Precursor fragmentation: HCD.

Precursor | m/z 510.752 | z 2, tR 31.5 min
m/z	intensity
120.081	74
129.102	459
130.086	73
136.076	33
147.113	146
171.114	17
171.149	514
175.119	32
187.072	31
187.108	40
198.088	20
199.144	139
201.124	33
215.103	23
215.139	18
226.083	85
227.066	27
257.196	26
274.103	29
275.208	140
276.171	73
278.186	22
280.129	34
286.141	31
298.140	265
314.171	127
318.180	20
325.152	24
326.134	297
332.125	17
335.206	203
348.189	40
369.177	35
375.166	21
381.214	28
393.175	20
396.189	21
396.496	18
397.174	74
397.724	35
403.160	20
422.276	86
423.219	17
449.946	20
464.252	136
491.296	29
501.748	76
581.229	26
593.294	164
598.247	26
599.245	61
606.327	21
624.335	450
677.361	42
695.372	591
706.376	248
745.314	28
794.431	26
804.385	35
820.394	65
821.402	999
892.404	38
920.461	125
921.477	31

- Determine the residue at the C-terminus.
  Residue: lysine (K).

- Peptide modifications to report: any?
  Yes, as follows: cyclisation to pyroglutamate on the N-terminus.

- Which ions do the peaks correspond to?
  imm. F	120.081
y1-H2O	129.102
y1-NH3	130.086
y1	147.113
b2	227.066
y2-H2O	257.196
internal ADS	274.103
y2	275.208
internal DVA	286.141
a3	298.140
b3	326.134
y6(2+)	348.189
a4	369.177
b4	397.174
y7(2+)	397.724
y3	422.276
y4-H2O	491.296
p-H2O(2+)	501.748
b6-H2O	581.229
y5-H2O	606.327
y5	624.335
y6-H2O	677.361
y6	695.372
y7	794.431

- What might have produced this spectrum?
  #1 [Gln->pyro-Glu]-QDVADSFKK	99%

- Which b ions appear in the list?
  b2, b3 and b4.

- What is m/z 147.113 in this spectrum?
  The peak at m/z 147.113 comes from y1, that is, the last residue (K), charge 1+.